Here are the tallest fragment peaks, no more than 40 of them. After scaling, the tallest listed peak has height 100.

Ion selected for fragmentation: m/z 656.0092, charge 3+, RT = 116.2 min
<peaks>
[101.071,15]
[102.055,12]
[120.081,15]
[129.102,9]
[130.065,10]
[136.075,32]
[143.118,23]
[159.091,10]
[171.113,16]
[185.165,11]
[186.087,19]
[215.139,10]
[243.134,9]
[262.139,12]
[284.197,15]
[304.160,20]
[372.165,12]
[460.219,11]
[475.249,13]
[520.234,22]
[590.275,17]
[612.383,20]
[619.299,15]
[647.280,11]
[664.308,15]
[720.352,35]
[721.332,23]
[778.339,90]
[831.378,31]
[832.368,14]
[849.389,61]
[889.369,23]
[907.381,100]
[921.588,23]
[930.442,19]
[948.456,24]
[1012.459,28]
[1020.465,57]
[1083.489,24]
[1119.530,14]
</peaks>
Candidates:
1) GLIASGVTAIAYETVTDER [50%]
2) GLLASGVTAIAYETVTDER [50%]
Fragment assignments under the best match:
E immonium	102.055
Y immonium	136.075
a2	143.118
b2	171.113
b3	284.197
y2	304.160
y4	520.234
y10-17(2+)	590.275
y5	619.299
y6	720.352
y7-18	831.378
y7-17	832.368
y7	849.389
y8	1012.459
y9	1083.489
Likely also present: QYSVWGQVIEGMDNVDK/3 at m/z 656.65, with y2 262.139, y4 475.249, b5 664.308, b6 721.332, y7 778.339, y8 907.381, b8 948.456, y9 1020.465, y10 1119.530

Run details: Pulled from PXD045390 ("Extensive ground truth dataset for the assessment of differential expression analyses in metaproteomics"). The proteins had been digested by trypsin. Instrument: Orbitrap Exploris 480, HCD.